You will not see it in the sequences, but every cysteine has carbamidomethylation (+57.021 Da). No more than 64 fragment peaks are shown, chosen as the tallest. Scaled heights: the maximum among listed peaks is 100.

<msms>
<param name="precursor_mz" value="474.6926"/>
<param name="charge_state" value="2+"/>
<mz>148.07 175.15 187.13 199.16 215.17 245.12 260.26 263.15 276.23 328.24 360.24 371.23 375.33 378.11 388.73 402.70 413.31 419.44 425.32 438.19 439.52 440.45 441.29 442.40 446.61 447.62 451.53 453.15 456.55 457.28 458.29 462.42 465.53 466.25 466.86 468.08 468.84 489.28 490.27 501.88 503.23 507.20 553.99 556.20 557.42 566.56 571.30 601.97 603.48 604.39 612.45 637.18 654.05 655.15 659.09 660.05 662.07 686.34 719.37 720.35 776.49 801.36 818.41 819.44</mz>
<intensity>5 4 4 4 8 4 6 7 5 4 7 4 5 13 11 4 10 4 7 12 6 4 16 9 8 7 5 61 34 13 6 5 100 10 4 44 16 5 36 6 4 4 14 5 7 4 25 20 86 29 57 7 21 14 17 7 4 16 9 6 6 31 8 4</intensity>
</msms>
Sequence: QLEAEDDE - 99%
PTMs: none | Precursor error: -1.4 ppm | Share of listed intensity explained: 23% | Backbone bonds with an ion: 5 of 7 | Observed mass: 947.371 Da | Order not shown by the fragments: Q1-E3
Peak annotations:
  148.07 y1
  245.12 y2-18
  263.15 y2
  371.23 b3
  378.11 y3
  425.32 b4-17
  465.53 p-18^2+
  507.20 y4
  571.30 b5
  686.34 b6
  801.36 b7

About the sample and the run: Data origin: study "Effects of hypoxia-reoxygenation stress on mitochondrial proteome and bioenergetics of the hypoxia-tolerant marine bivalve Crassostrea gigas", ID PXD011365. The analysed material came from Magallana gigas. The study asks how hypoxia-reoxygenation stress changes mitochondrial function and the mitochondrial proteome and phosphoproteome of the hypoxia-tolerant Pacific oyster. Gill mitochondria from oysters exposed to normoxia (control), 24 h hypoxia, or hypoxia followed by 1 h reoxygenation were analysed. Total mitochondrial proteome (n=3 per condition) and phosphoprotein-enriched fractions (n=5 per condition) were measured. Proteins were digested with trypsin. MS2 resolution: low (0.5 m/z tolerance).